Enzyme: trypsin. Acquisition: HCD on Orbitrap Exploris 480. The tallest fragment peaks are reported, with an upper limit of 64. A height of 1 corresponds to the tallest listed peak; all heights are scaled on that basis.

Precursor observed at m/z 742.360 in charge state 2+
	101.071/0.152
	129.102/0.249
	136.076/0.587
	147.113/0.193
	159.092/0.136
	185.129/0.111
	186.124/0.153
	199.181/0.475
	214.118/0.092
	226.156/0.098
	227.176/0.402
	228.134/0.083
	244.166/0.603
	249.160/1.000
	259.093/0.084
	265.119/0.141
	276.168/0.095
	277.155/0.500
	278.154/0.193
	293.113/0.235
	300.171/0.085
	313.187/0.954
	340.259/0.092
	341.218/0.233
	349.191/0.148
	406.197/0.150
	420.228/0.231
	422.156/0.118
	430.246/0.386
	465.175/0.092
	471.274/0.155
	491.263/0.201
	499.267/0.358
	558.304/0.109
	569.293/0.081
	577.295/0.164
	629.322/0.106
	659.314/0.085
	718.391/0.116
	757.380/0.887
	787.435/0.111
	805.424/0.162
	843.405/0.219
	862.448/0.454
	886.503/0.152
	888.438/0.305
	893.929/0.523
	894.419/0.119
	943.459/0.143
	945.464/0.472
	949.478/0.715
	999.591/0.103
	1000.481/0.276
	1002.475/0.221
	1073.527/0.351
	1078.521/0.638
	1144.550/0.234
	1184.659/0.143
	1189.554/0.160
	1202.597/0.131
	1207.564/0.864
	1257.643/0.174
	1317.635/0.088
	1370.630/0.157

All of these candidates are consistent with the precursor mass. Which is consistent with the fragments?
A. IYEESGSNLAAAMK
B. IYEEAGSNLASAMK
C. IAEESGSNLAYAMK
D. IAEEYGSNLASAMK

Answer: A

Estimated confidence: 0.99
Fragment ions:
  249.160 a2
  1207.564 y12
  949.478 y10
  1078.521 y11
  136.076 immonium Y
  277.155 b2
  862.448 y9
  129.102 y1-18
  420.228 y4
  491.263 y5
  147.113 y1
  278.154 y2
  805.424 y8
  1370.630 y13
  406.197 b3
  349.191 y3
  422.156 internal YEE
  718.391 y7
  214.118 internal AAA